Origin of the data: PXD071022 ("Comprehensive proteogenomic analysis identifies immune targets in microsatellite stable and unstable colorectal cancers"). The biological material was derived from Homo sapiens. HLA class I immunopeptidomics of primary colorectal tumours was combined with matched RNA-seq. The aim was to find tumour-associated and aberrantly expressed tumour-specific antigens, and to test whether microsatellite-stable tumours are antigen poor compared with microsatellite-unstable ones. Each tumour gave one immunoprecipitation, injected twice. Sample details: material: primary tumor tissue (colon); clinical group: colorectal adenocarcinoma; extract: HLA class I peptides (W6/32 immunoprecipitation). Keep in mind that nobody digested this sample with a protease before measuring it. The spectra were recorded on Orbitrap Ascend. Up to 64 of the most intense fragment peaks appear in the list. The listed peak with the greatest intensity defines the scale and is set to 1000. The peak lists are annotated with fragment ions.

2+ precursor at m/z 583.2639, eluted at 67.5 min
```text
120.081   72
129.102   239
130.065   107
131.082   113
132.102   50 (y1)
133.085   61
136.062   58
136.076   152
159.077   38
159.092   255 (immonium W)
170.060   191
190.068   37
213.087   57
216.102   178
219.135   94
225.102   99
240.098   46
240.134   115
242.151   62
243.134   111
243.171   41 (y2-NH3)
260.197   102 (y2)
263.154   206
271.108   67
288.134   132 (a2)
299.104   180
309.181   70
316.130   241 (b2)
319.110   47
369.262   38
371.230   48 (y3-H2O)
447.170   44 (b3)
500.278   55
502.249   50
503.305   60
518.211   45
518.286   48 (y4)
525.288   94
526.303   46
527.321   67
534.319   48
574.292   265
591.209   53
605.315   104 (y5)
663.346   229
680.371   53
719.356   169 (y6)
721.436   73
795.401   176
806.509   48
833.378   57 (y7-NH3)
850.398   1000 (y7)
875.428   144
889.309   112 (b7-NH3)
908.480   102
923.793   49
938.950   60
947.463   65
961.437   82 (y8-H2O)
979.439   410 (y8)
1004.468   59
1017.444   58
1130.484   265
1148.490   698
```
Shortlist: {"WEMNSEEKL": "99%"}
Elemental formula: C50H76N12O18S | Theoretical neutral mass: 1164.5121 Da | Mass error: +1.0 ppm | From protein: Peptidyl-prolyl cis-trans isomerase FKBP4 (FKBP4, Q02790) | Residues: 259-267 | Species: Homo sapiens | Residues whose order the peaks leave open: none